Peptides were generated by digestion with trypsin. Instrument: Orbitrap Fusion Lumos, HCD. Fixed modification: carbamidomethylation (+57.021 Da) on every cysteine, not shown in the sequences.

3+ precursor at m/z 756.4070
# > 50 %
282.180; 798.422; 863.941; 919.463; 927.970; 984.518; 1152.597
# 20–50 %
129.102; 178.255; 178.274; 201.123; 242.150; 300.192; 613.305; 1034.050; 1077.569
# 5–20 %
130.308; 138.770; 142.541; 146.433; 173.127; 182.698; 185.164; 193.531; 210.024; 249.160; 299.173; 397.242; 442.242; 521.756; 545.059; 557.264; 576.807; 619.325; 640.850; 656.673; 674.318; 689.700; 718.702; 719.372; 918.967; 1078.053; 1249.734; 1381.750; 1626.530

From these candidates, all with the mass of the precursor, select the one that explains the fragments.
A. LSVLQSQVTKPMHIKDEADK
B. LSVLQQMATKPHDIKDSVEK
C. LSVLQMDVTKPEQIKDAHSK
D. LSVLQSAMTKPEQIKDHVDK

(C)
Matched b and y ions per candidate: 7 for A, 7 for B, 14 for C and 8 for D.

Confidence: 0.99
Interpreted peaks: 129.102 y1-H2O, 173.127 a2, 201.123 b2, 242.150 int(LQ), 282.180 b3-H2O, 300.192 b3, 442.242 y4, 557.264 y5, 576.807 y10^2, 640.850 y11^2, 689.700 y18^3, 798.422 y14^2, 863.941 y15^2, 918.967 y16-H2O^2, 919.463 y16-NH3^2, 927.970 y16^2, 984.518 y17^2, 1034.050 y18^2, 1077.569 y19^2, 1152.597 y10, 1381.750 y12